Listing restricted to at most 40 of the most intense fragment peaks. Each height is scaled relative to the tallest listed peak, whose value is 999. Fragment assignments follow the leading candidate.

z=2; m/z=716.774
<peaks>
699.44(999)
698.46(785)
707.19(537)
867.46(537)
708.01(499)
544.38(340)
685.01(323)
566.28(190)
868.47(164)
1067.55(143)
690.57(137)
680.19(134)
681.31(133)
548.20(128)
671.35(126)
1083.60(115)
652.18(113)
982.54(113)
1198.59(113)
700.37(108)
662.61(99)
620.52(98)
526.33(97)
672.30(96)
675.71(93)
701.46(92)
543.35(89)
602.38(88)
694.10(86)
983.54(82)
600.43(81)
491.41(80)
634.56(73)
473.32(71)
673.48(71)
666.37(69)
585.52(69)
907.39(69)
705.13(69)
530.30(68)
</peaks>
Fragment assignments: 526.33 y4+, 867.46 y7+ +PED, 982.54 y8+ +D, 1083.60 y9+ +T, 1198.59 y10+ +D, 566.28 b5+, 907.39 b8+ +PED, 634.56 y11-H2O++, 548.20 b5-H2O+, 868.47 y7+ 13C, 983.54 y8+ 13C
ID: M(+15.99)SDTDPEDYSEK [0.90]
Mods: oxidation on M1; Monoisotopic mass: 1431.5348 Da; Matched intensity: 23%; Protein match: Uncharacterized lipoprotein YcdA (ycdA, O34538); Species: Bacillus subtilis; Neutral mass: 1431.533 Da

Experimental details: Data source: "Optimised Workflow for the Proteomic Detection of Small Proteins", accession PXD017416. The origin of the sample is Bacillus subtilis subsp. subtilis str. 168. It compares small protein enrichment on small-pore solid phase material, alternative proteases to trypsin (Lys-C, Arg-C, chymotrypsin) and a proteogenomic search database, and applies the protocol to cells grown under 14 conditions. Conditions of this sample: strain: 168 trp+; material: cells (intracellular proteins); extract: Lys-C digest; method: LTQ Orbitrap Elite, CID. Peptides were produced with trypsin as the protease. Precursors were fragmented using CID. Fragment m/z values are accurate only to about 0.5.